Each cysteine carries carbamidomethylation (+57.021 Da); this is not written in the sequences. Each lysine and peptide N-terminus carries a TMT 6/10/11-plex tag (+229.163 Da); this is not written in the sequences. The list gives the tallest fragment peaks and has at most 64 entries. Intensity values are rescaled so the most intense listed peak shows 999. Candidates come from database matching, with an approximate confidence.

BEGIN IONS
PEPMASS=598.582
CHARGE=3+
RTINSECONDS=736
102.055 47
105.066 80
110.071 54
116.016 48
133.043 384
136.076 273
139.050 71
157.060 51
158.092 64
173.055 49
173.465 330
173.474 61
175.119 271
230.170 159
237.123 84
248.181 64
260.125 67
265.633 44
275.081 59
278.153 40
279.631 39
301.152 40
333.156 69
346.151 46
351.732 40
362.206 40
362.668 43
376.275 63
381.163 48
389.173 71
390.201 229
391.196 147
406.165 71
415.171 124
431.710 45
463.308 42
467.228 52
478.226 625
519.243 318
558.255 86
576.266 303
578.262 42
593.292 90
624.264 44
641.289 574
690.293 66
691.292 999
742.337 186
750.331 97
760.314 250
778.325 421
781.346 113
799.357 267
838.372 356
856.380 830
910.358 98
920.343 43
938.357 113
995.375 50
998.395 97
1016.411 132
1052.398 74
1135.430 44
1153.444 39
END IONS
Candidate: CEGN(+0.98)SCGGTYSSER
How sure: 99%
Also possible: none
Modified residues: deamidation on N4 | Explained intensity: 80% | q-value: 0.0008 | Measured neutral mass: 1792.724 Da | Residues the ladder does not order: S12-E13
Annotation: E immonium = 102.055, C(cam) immonium = 133.043, Y immonium = 136.076, y1-17 = 158.092, GN(+0.98) internal = 173.055, y1 = 175.119, cleaved tag = 230.170, CGG internal = 275.081, a1 = 362.206, y6-18^2+ = 362.668, b1 = 390.201, y3 = 391.196, y4 = 478.226, b2 = 519.243, b3-18 = 558.255, b3 = 576.266, y5-17 = 624.264, y5 = 641.289, b4 = 691.292, y6 = 742.337, a5 = 750.331, b5-18 = 760.314, b5 = 778.325, y7-18 = 781.346, y7 = 799.357, y8-18 = 838.372, y8 = 856.380, a6 = 910.358, b6-18 = 920.343, b6 = 938.357, b7 = 995.375, y9-18 = 998.395, y9 = 1016.411, b8 = 1052.398, b9-18 = 1135.430, b9 = 1153.444

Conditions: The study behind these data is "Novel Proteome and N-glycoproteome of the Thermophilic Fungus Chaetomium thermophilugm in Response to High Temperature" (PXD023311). Derived from Thermochaetoides thermophila. The sample: strain: CGMCC 3.17990; material: mycelium; medium: CCM medium; time: 3 days growth; temperature: 30, 50 and 55 °C mixed in one TMT set; fraction: 3. Protease used: trypsin. Acquisition: HCD on Q Exactive Plus.